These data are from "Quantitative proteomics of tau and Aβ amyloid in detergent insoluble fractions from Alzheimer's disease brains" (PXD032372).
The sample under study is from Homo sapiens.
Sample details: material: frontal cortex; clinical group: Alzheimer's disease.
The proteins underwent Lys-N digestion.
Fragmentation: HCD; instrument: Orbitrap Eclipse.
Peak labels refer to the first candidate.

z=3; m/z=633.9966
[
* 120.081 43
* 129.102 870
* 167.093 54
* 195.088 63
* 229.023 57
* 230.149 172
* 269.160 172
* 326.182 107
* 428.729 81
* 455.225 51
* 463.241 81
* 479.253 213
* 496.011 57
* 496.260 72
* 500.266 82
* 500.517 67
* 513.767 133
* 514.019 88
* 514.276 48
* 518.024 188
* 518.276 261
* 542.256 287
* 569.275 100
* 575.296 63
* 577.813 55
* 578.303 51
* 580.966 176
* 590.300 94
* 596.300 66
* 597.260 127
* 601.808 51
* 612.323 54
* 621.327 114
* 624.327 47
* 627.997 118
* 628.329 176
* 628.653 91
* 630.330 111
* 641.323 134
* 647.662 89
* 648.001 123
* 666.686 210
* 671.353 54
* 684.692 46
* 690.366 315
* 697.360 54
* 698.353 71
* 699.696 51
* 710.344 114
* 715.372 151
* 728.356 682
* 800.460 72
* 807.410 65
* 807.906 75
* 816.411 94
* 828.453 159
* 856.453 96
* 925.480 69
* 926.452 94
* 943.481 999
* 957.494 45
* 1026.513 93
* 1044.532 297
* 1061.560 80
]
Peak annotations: 269.160 is y2 +HL, 326.182 is y3 +G, 455.225 is y4 +E, 542.256 is y5 +S, 641.323 is y6 +V, 728.356 is y7 +S, 856.453 is y8 +K, 428.729 is y8²⁺, 957.494 is y9 +T, 479.253 is y9²⁺, 715.372 is b6, 828.453 is b7 +L, 943.481 is b8 +D, 1044.532 is b9 +T, 630.330 is b11²⁺ +KS, 816.411 is b15²⁺, 710.344 is y7-H2O, 697.360 is b6-H2O, 698.353 is b6-NH3, 925.480 is b8-H2O, 926.452 is b8-NH3, 463.241 is b8-H2O²⁺, 1026.513 is b9-H2O, 513.767 is b9-H2O²⁺, 577.813 is b10-H2O²⁺, 578.303 is b10-NH3²⁺, 621.327 is b11-H2O²⁺, 671.353 is b12-NH3²⁺, 807.410 is b15-H2O²⁺, 807.906 is b15-NH3²⁺, 800.460 is a7, 627.997 is precursor-H2O³⁺, 167.093 is int. GH-CO, 195.088 is int. GH, 230.149 is int. TK, 628.329 is precursor-H2O³⁺ iso1
Ranked matches:
#1 QIRETSLDTKSVSEGHL (prob. 90%)
PTMs: none
Calculated mass: 1898.9698 Da
Error: -0.9 ppm
Matched intensity: 60%